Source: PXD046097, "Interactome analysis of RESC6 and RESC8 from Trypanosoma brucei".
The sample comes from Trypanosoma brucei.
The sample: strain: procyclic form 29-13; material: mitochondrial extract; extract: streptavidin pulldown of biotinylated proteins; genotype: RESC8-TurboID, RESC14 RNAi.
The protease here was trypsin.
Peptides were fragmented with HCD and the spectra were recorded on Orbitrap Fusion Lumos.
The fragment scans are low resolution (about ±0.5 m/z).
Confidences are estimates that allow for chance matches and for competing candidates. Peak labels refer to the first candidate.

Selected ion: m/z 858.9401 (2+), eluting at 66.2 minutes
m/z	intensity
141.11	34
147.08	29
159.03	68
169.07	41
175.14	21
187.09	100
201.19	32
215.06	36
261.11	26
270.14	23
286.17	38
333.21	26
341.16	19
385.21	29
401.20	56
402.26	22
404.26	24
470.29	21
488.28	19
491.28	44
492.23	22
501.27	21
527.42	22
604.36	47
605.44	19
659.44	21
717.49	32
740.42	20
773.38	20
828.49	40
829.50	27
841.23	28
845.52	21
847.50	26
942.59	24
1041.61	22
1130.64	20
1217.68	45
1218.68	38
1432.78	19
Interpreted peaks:
m/z 147.08: y1 +K
m/z 261.11: y2 +N
m/z 491.28: y4 +TE
m/z 604.36: y5 +L
m/z 717.49: y6 +L
m/z 845.52: y7 +Q
m/z 1130.64: y10 +DAV
m/z 1217.68: y11 +S
m/z 187.09: b2 +DA
m/z 286.17: b3 +V
m/z 401.20: b4 +D
m/z 773.38: b8
m/z 828.49: y7-NH3
m/z 169.07: b2-H2O
m/z 159.03: a2
m/z 605.44: y5 isotope
m/z 829.50: y7-NH3 isotope
m/z 1218.68: y11 isotope
Rank 1: DAVDVSDAVQLLTENK (high)
Chemical formula: C72H121N19O29
Mass error: +4.6 ppm
Explained intensity: 57%
Bonds covered: 12 of 15
Protein match: Flagellar attachment zone protein 1 conserved domain-containing protein (Tb10.70.7320, Q38CF6)
Taxon: Trypanosoma brucei
Precursor neutral mass: 1715.866 Da
Order not fixed by the main ion series: D1-A2, D7-A8, T13-E14